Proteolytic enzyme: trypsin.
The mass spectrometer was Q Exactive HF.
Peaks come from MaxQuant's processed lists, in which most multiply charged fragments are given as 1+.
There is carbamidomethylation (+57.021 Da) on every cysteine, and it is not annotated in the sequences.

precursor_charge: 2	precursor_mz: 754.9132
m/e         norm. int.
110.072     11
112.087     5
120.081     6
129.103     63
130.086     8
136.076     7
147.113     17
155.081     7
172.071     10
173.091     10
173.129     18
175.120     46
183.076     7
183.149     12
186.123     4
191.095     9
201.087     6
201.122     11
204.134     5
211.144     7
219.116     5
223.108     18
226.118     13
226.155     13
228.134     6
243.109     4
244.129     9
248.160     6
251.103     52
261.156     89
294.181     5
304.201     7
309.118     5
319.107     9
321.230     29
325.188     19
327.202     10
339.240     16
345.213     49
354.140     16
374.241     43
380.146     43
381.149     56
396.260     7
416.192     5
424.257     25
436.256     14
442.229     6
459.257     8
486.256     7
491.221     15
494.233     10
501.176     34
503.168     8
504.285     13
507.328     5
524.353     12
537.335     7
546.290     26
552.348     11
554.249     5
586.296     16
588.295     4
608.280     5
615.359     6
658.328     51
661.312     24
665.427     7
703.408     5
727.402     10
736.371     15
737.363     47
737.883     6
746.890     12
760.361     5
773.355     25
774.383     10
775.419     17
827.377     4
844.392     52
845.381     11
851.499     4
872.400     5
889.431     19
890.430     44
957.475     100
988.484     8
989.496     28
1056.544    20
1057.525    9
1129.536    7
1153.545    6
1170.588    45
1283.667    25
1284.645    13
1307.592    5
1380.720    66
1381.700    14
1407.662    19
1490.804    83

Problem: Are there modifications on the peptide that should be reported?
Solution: None.

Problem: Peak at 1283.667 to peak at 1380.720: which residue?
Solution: Between the peaks lies a gap of 97.053, matching proline (P), for which the residue mass is 97.053.

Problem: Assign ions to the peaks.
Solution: 957.475 y9, 1380.720 y13, 844.392 y8, 658.328 y6, 175.120 y1, 1170.588 y11, 321.230 b3-H2O, 424.257 internal PLNV, 773.355 y7, 1283.667 y12, 1056.544 y10, 325.188 internal PLN, 339.240 b3, 436.256 b4-NH3, 226.155 b2, 524.353 a5, 110.072 immonium H, 552.348 b5, 327.202 internal LNV, 112.087 immonium R-NH3, 851.499 b8

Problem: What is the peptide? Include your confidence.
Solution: {"KPLNVLADATSSHR": "confident, 99%"}

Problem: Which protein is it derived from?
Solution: Uncharacterized protein (SRIMR7_21585, A0ABY3Z4Q3), residues 470 to 483.

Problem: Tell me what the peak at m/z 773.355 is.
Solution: m/z: 773.355 | Ion: y7 | Description: the last 7 residues (DATSSHR), charge 1+

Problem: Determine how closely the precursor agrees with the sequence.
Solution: The expected m/z is 754.9126, making the error +0.8 ppm.